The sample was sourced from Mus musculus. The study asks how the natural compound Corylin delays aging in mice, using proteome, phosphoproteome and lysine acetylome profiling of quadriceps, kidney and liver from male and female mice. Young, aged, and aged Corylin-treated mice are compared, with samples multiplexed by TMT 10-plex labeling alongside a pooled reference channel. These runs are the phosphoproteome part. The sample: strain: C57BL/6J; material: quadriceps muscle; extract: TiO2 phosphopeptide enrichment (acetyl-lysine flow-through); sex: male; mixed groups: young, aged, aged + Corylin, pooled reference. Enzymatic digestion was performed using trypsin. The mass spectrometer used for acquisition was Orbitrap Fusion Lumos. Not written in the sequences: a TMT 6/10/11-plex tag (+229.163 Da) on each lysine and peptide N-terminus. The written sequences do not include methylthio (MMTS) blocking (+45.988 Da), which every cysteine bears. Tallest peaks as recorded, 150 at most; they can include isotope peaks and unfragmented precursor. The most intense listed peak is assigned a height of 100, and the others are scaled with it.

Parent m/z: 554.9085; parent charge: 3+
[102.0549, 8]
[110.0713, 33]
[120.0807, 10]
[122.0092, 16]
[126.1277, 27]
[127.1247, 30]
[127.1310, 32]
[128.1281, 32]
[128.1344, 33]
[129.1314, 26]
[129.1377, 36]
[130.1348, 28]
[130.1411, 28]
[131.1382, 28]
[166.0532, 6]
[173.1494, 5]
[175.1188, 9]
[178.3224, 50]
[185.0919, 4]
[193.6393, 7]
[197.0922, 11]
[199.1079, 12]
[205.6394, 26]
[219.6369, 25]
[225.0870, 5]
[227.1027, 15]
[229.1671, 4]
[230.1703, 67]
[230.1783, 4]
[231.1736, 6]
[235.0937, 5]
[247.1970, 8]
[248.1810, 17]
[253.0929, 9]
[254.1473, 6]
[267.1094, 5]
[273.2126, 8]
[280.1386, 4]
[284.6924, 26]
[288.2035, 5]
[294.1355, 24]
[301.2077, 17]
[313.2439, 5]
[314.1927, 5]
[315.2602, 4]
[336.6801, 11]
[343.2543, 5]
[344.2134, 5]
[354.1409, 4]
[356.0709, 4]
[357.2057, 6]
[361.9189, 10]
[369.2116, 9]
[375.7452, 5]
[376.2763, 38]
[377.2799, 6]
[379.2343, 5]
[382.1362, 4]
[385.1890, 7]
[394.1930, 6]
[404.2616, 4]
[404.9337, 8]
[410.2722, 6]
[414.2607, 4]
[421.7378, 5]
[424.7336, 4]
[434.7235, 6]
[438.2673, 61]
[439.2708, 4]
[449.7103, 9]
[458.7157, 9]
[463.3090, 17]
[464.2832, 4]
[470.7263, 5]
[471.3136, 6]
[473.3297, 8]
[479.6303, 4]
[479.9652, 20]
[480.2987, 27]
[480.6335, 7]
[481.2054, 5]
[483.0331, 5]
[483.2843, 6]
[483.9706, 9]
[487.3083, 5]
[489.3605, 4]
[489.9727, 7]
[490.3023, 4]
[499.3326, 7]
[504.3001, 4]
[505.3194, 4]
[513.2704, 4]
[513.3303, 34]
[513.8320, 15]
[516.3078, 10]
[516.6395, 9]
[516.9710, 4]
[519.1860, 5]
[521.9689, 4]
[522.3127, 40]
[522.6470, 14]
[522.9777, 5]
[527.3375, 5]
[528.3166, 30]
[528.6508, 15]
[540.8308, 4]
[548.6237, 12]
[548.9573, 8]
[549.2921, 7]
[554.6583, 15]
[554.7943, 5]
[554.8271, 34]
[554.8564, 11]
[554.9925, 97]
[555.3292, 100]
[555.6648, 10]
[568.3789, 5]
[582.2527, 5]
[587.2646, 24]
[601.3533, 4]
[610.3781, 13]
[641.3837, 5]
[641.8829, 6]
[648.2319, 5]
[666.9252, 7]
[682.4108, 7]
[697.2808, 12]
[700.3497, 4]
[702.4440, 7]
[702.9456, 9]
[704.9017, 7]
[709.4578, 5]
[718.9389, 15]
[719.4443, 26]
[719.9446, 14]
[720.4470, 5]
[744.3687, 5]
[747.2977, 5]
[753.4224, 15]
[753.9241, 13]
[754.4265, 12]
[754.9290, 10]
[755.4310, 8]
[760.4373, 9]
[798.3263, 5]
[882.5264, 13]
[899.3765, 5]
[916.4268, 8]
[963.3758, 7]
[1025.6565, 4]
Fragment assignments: 102.0549 immonium E, 110.0713 immonium H, 126.1277 reporter, 127.1247 reporter, 127.1310 reporter, 128.1281 reporter, 128.1344 reporter, 129.1314 reporter, 129.1377 reporter, 130.1348 reporter, 130.1411 reporter, 131.1382 reporter, 166.0532 y1, 219.6369 b2++, 230.1703 cleaved tag, 231.1736 cleaved tag isotope, 273.2126 a1, 294.1355 b3++, 301.2077 b1, 354.1409 int HDT, 382.1362 int EHD, 385.1890 b5-H2O++, 394.1930 b5++, 410.2722 a2, 438.2673 b2, 439.2708 b2 isotope, 449.7103 b6-H2O++, 458.7157 b6++, 481.2054 int VEHD, 519.1860 y4, 587.2646 b3, 648.2319 y5, 700.3497 b4, 747.2977 y6, 899.3765 y8-CH4SO, 916.4268 b6, 963.3758 y8
Possible identities:
* AHCLSEVEHDTM[Oxidation] | 0.90
* AHCLSEVEH[Oxidation]DTM | 0.05
The site of the modification is ambiguous.
Modified residues: oxidation on M12
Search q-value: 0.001
Protein's organism: Mus musculus
Specificity: one end was not made by the enzyme
Order taken from the database: H9-T11